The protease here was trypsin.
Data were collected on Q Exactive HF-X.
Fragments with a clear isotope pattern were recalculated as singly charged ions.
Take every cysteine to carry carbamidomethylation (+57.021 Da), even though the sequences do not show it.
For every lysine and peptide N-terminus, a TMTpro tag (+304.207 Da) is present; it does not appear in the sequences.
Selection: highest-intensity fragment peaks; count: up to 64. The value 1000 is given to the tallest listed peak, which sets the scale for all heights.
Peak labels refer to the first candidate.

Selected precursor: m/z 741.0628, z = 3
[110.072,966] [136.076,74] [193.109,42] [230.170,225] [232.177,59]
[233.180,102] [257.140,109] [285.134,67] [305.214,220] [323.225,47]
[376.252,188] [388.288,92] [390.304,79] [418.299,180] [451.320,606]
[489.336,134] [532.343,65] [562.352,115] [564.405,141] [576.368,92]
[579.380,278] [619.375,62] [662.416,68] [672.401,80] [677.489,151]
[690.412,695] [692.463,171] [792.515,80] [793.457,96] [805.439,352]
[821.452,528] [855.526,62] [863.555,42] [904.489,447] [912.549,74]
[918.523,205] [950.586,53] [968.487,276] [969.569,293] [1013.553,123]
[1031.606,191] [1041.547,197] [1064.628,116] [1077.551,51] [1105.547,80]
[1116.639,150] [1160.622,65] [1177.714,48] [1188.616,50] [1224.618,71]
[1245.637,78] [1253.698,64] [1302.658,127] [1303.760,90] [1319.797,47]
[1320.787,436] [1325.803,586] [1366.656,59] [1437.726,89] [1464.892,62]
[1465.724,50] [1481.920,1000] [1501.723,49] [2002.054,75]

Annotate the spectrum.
[(110.072, "immonium H"), (690.412, "b4"), (451.320, "y1"), (821.452, "b5"), (904.489, "b6-CH4SO"), (969.569, "y6"), (579.380, "y2"), (968.487, "b6"), (305.214, "whole tag"), (1041.547, "b7-CH4SO"), (376.252, "b1"), (692.463, "y3"), (1116.639, "y7"), (489.336, "b2"), (1302.658, "b10-CH4SO"), (562.352, "y2-NH3"), (257.140, "internal HF-CO"), (793.457, "a5"), (576.368, "b3"), (1105.547, "b7"), (672.401, "b4-H2O"), (1245.637, "b9-CH4SO"), (912.549, "y5"), (136.076, "immonium Y"), (662.416, "a4"), (285.134, "internal HF"), (1253.698, "y8"), (855.526, "y4"), (1366.656, "b10"), (1077.551, "a7"), (1465.724, "b11-CH4SO"), (1188.616, "b8-CH4SO")]

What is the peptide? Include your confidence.
ALSNMM[Oxidation]HFGGYIQK
Confidence in the match: 0.99
Competing matches: none found

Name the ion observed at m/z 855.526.
The signal at m/z 855.526 is annotated y4: the last 4 residues (YIQK), charge 1+.

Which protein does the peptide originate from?
Troponin T, cardiac muscle (TNNT2, P45379), residues 187 to 200.

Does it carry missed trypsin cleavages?
Missed sites: 0.

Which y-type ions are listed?
y1, y2, y3, y4, y5, y6, y7 and y8.